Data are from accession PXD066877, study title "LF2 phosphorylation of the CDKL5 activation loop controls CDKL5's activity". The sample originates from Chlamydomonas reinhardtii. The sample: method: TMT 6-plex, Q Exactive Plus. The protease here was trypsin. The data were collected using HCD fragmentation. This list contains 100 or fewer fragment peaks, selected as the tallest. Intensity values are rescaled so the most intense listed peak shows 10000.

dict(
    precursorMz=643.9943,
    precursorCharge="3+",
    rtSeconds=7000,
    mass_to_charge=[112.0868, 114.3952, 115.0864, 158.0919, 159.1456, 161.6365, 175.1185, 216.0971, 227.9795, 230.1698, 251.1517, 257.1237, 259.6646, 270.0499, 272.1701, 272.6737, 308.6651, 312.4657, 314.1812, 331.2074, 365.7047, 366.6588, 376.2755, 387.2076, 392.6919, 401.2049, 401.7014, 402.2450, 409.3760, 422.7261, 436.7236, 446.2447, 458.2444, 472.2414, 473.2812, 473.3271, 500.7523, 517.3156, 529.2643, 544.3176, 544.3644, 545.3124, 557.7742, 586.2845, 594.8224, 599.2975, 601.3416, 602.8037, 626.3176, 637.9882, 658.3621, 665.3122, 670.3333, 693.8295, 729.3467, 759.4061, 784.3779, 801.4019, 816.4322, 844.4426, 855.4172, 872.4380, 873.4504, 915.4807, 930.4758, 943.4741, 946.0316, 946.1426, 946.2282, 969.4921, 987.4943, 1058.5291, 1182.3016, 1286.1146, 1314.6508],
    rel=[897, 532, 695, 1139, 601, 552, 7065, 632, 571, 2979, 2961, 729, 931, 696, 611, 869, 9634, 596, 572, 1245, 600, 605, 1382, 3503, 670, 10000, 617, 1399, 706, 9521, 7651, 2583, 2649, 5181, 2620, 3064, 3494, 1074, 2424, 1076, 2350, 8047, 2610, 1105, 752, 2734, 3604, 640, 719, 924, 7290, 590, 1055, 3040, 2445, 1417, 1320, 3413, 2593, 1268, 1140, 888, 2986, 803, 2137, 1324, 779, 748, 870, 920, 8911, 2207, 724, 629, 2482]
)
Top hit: (tmt)-RDDANAAGGGGTGGAAAGVR
Certainty: 99%
Modified residues: a TMT 6/10/11-plex tag on the N-terminus; Calculated monoisotopic mass: 1928.9616 Da; Error: -0.2 ppm; Explained intensity: 71%; Cleavages seen: 16 of 19; Protein: PAS domain-containing protein (CHLRE_10g427850v5, A0A2K3D9L6); Position in protein: 2386-2405; Organism: Chlamydomonas reinhardtii; Stretches of unproven order: R1-D2, A4-N5, G18-V19
Peak assignments: 401.2049 b5++; 308.6651 b3++; 987.4943 y13; 436.7236 b6++; 658.3621 y8; 175.1185 y1; 472.2414 b7++; 601.3416 y7; 500.7523 b8++; 801.4019 b5; 693.8295 b14++; 873.4504 y11; 230.1698 whole tag; 251.1517 b2++; 599.2975 b3-NH3; 473.2812 y5; 557.7742 b10++; 816.4322 y10; 1314.6508 y17; 729.3467 b15++; 529.2643 b9++; 1058.5291 y14; 930.4758 y12; 759.4061 y9; 402.2450 y4; 943.4741 b7; 784.3779 b5-NH3; 844.4426 a6; 331.2074 y3; 855.4172 b6-NH3; 158.0919 y1-NH3; 586.2845 b11++; 544.3176 y6; 670.3333 b4-NH3; 637.9882 precursor-H2O+++; 112.0868 imm(R-NH3); 872.4380 b6; 915.4807 a7; 257.1237 internal ANA; 392.6919 b5-NH3++; 216.0971 internal GGT; 665.3122 b13++; 314.1812 y3-NH3